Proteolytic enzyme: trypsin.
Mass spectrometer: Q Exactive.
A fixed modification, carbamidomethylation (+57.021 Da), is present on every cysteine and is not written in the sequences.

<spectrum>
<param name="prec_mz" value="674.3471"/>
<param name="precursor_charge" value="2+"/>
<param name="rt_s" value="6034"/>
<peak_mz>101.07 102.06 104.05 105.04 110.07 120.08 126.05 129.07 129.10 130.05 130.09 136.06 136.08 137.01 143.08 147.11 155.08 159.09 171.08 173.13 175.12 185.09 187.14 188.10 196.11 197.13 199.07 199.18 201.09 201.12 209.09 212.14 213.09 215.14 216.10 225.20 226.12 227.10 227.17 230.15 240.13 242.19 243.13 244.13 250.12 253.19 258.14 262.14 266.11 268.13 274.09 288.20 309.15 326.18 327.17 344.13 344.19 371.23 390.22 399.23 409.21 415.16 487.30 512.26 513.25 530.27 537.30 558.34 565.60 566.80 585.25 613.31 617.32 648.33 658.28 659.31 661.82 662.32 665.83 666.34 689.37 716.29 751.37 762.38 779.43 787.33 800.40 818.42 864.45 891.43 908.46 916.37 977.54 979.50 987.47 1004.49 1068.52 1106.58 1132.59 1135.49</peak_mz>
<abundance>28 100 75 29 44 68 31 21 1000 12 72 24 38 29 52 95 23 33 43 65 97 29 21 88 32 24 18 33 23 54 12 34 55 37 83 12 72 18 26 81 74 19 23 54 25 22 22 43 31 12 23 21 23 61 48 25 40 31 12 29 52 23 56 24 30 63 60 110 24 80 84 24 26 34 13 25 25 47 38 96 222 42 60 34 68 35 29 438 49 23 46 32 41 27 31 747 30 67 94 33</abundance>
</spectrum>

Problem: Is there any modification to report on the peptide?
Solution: Negative.

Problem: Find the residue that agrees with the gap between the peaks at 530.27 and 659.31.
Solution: Gap 129.04: glutamate (E), residue mass 129.04.

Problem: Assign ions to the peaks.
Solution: [(175.12, "y1 +R"), (288.20, "y2 +L"), (487.30, "y4 +AQ"), (558.34, "y5 +A"), (689.37, "y6 +M"), (818.42, "y7 +E"), (1004.49, "y8 +W"), (1132.59, "y9 +K"), (566.80, "y9^2"), (617.32, "y10^2 +T"), (216.10, "b2 +NT"), (344.19, "b3 +K"), (530.27, "b4 +W"), (659.31, "b5 +E"), (800.40, "y7-18"), (987.47, "y8-17"), (199.07, "b2-17"), (326.18, "b3-18"), (327.17, "b3-17"), (512.26, "b4-18"), (188.10, "a2"), (665.83, "parent-17^2"), (101.07, "immonium Q"), (102.06, "immonium E"), (104.05, "immonium M"), (159.09, "immonium W")]

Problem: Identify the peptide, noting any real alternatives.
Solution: NTKWEMAAQLR
Confidence: 0.99

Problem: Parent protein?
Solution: Neurofilament heavy polypeptide (Nefh, P16884, Rattus norvegicus), residues 369 to 379 (shared; other genes: 2).